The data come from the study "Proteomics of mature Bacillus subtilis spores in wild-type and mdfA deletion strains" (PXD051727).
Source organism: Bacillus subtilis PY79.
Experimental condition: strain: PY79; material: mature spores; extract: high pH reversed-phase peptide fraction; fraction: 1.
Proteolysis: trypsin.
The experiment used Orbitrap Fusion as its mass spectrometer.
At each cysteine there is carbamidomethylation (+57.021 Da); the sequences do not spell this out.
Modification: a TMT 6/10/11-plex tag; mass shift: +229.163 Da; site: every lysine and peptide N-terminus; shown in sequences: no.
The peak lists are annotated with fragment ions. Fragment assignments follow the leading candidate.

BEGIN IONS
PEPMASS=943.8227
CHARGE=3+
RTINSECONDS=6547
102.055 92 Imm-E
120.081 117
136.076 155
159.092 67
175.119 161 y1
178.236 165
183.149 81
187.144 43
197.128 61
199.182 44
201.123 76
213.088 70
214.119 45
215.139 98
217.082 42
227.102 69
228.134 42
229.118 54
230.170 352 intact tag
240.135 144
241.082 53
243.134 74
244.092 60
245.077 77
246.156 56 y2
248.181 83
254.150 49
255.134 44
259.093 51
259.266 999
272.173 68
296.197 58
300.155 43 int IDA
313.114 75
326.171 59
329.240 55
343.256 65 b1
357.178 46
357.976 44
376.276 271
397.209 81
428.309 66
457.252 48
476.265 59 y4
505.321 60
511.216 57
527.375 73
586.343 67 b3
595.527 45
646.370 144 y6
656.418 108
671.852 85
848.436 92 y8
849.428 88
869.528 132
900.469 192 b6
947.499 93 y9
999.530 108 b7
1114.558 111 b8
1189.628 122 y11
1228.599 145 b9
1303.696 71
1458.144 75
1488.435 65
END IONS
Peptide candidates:
1. IENQEGVDNIDAILEVSDGLMVAR (confidence 0.99)
Chemical formula: C117[13C]4H202N31[15N]O43S | Calculated mass: 2828.4429 Da | Matched intensity: 29% | Backbone bonds with an ion: 13 of 23 | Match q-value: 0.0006 | Organism: Bacillus subtilis | Measured neutral mass: 2828.446 Da | Order not shown by the fragments: E2-N3, Q4-G6, I10-I13, L14-E15, S17-D18, G19-L20, M21-V22